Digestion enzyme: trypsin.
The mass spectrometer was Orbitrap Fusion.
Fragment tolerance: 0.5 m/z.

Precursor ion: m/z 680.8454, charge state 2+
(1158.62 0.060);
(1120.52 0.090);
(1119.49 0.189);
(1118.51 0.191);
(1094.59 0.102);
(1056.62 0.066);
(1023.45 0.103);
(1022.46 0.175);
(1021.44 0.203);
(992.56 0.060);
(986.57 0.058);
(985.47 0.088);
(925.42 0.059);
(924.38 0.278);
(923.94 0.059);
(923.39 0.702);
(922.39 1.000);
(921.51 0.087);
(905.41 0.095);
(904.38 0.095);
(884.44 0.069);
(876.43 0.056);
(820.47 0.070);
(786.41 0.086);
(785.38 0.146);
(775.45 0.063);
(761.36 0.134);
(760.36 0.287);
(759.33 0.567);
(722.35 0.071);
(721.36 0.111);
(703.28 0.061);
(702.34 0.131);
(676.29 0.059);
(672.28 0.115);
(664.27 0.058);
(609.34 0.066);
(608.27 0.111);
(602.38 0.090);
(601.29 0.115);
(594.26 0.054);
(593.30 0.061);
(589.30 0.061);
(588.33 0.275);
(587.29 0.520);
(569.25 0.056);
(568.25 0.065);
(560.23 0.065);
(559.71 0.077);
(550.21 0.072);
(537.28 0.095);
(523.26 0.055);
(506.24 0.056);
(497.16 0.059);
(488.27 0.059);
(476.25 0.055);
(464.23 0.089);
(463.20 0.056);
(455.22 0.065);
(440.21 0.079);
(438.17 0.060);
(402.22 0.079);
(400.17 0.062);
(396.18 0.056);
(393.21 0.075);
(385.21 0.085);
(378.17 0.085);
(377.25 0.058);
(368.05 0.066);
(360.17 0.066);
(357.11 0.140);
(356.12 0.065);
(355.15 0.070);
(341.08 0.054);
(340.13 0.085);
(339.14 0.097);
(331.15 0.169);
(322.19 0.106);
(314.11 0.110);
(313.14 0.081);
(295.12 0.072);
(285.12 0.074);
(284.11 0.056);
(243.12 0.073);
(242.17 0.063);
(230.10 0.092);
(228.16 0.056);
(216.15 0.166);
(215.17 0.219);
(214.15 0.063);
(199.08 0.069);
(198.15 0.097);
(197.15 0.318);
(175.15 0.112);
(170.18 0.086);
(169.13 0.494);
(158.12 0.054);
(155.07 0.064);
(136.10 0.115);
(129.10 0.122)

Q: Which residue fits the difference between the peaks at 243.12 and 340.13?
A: Spacing 97.01 -> proline (P), residue mass 97.05.

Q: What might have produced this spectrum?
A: ELPVYGDGQNIR
Estimated confidence: firm, 99%

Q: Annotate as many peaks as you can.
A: y1 at 175.15, y3 at 402.22, y5 at 587.29, y6 at 702.34, y7 at 759.33, y8 at 922.39, y9 at 1021.44, y10 at 1118.51, y10 2+ at 559.71, b2 at 243.12, b3 at 340.13, y1-NH3 at 158.12, y3-NH3 at 385.21, y8-H2O at 904.38, y8-NH3 at 905.41, b3-H2O at 322.19, a2 at 215.17, Imm-Y at 136.10, y6 M+1 at 703.28, y7 M+1 at 760.36, y8 M+1 at 923.39

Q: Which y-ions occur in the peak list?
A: y1, y3, y5, y6, y7, y8, y9 and y10.